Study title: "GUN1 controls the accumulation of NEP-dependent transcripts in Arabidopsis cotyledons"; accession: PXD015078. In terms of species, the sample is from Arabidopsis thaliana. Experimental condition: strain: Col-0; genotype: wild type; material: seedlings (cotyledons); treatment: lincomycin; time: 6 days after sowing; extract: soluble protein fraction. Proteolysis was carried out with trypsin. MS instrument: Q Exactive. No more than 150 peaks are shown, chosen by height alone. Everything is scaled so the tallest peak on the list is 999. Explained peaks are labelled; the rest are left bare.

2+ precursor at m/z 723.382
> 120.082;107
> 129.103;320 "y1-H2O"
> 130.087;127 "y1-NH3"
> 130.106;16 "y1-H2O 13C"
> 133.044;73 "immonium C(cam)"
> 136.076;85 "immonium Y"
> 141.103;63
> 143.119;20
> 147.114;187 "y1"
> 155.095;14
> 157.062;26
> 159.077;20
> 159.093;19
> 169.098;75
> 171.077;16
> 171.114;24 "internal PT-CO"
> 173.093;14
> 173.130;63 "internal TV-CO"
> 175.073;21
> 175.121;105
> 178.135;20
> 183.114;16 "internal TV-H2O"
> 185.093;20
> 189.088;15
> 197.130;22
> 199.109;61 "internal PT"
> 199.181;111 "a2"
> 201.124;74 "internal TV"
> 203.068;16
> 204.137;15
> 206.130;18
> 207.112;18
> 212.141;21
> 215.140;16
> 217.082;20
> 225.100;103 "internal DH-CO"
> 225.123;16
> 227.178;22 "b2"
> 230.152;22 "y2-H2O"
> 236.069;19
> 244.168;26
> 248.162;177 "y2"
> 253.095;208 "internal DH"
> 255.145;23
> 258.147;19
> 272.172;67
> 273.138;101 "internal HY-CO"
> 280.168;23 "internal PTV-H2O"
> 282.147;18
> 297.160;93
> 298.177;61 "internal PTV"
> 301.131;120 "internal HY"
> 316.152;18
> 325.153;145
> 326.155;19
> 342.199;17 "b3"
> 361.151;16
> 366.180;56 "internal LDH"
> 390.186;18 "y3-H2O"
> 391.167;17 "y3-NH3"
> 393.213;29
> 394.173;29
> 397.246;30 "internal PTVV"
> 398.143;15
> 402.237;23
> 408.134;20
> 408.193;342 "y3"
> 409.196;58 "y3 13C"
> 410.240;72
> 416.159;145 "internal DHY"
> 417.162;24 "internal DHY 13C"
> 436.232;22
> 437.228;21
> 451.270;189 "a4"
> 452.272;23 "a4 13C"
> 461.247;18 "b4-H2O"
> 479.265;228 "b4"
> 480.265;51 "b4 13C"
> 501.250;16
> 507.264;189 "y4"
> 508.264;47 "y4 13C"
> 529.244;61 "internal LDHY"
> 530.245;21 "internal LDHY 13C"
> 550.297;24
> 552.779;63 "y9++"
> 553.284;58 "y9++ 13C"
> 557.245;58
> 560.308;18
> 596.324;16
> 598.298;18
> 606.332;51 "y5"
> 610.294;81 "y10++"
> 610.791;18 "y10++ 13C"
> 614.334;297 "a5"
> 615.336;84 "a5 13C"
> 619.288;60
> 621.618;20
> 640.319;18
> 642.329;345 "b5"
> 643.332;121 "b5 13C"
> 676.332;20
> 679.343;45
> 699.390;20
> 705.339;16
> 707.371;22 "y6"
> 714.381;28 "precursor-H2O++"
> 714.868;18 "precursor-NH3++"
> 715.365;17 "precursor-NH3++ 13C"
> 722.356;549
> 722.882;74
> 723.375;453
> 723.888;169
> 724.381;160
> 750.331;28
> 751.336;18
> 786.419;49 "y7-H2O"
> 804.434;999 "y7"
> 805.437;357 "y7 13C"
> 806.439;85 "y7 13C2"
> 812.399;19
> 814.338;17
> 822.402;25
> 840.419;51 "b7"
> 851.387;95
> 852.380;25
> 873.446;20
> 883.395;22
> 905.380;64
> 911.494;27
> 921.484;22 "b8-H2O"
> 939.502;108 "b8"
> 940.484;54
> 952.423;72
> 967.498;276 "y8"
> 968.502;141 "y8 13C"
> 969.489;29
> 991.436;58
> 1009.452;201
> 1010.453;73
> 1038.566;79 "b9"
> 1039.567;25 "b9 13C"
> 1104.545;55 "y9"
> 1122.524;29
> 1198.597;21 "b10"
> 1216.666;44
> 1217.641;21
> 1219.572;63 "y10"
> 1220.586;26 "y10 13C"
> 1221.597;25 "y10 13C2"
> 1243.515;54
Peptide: LLDHYPTVVC(cam)TK, 0.99
Intensity explained: 63%; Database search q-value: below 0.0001; Measured neutral mass: 1444.749 Da; Order not fixed by the main ion series: none